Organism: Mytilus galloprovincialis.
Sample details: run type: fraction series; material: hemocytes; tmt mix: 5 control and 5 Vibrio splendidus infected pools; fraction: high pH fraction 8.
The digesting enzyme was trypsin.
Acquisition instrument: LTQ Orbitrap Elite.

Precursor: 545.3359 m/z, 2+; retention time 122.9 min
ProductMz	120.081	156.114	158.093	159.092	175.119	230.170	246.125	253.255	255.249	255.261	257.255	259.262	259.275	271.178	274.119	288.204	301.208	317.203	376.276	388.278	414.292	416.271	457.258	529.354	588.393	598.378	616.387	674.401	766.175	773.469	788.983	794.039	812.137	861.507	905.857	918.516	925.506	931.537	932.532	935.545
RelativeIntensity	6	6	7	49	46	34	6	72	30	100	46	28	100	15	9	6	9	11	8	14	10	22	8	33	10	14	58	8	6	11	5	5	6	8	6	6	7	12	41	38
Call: [+229.1629]-SVISWIR
Confidence: confident, 98%
Other contenders: none in contention
Calculated mass: 1088.6545 Da | Precursor mass error: +2.5 ppm | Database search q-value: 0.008 | Protein match: Alpha-mannosidase (MGAL_10B028265, A0A8B6FCA2) | Position in protein: 389-395 | Species: Mytilus galloprovincialis
Fragment ions: y1-NH3 (158.093), Imm-W (159.092), y1 (175.119), whole tag (230.170), y2-NH3 (271.178), y2 (288.204), b1 (317.203), a2 (388.278), b2 (416.271), y3-NH3 (457.258), b3 (529.354), a4 (588.393), b4-H2O (598.378), b4 (616.387), y5 (674.401), y6 (773.469)